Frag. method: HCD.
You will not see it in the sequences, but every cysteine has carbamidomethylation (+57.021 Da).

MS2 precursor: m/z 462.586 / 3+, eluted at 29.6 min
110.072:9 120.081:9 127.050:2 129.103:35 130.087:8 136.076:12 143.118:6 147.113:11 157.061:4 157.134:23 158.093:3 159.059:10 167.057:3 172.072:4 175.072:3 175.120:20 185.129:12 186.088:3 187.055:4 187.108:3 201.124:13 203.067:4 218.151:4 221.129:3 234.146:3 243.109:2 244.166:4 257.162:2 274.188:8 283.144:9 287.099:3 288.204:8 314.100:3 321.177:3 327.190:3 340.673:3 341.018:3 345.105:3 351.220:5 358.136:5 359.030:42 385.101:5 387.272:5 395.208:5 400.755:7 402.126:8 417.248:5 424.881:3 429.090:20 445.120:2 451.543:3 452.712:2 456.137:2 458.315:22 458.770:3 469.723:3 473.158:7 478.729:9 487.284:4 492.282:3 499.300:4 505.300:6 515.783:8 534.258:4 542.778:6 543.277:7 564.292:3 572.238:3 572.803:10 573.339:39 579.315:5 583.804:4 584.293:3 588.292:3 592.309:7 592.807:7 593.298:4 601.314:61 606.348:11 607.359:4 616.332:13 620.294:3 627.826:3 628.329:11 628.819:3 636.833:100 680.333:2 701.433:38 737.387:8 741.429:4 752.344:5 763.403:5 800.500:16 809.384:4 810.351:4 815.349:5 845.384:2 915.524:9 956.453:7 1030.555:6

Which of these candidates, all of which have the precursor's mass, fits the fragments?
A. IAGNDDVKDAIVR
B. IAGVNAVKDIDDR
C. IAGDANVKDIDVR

A fits best.

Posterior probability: 99%
Matched peaks: 636.833 is y12^2, 601.314 is y11^2, 573.339 is y5, 701.433 is y6, 157.134 is a2, 175.120 is y1, 800.500 is y7, 185.129 is b2, 572.803 is y10^2, 915.524 is y8, 515.783 is y9^2, 274.188 is y2, 402.126 is internal-GNDD, 592.807 is y11-17^2, 400.755 is y7^2, 592.309 is y11-18^2, 1030.555 is y9, 387.272 is y3, 358.136 is internal-AGND, 351.220 is y6^2, 172.072 is internal-GN, 287.099 is internal-GND, 627.826 is y12-18^2, 158.093 is y1-17, 564.292 is y10-17^2, 345.105 is internal-NDD, 243.109 is internal-AGN, 257.162 is y2-17